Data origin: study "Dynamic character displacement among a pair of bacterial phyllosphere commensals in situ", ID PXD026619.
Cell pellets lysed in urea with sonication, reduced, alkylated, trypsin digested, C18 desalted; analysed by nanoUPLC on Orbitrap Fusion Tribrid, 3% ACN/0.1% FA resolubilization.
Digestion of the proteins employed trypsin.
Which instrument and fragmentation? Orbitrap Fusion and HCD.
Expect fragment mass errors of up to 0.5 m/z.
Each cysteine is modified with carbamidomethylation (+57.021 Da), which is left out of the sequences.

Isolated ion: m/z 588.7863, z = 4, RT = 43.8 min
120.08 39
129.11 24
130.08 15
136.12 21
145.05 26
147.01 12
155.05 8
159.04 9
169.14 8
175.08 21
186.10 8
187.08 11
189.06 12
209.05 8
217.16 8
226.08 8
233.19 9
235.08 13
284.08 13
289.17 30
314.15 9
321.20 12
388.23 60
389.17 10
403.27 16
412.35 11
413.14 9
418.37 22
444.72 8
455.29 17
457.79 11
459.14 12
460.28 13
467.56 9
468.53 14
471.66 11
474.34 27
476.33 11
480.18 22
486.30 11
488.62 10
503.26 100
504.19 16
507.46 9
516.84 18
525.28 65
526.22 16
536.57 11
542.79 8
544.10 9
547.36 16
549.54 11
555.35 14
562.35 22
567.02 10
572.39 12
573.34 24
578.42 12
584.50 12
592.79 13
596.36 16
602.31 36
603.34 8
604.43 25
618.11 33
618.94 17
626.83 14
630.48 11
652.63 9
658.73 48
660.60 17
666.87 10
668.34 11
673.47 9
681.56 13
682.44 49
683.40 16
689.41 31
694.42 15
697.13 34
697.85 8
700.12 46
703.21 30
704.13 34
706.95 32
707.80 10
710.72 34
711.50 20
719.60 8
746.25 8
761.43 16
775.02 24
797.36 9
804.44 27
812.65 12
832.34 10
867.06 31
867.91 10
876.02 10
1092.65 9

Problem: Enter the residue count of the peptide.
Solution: Number of residues: 21.

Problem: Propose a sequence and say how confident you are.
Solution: {"RGFVLHSHDWQGQDSVDVGGR": 0.99}

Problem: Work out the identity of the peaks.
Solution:
175.08,y_1
289.17,y_3
388.23,y_4
503.26,y_5
602.31,y_6
689.41,y_7
804.44,y_8
460.28,b_4
573.34,b_5
797.36,b_7
525.28,b_9^2
618.11,b_10^2
682.44,b_11^2
710.72,b_12^2
775.02,b_13^2
832.34,b_14^2
876.02,b_15^2
867.06,b_15-H2O^2
129.11,a_1
186.10,a_2
555.35,b_5-H2O or b_14^3
120.08,imm F
159.04,imm W
389.17,y_4 M+1
504.19,y_5 M+1
603.34,y_6 M+1

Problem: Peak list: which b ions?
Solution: b4, b5, b7, b9, b10, b11, b12, b13, b14 and b15.

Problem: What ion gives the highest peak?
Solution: The ion observed at m/z 503.26 is y_5. It represents the last 5 residues (DVGGR), charge 1+.

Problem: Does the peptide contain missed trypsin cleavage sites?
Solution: Yes, 1; the enzyme did not cut after R1.

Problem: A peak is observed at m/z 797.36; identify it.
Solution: mz=797.36; ion=b_7; description=the first 7 residues (RGFVLHS), charge 1+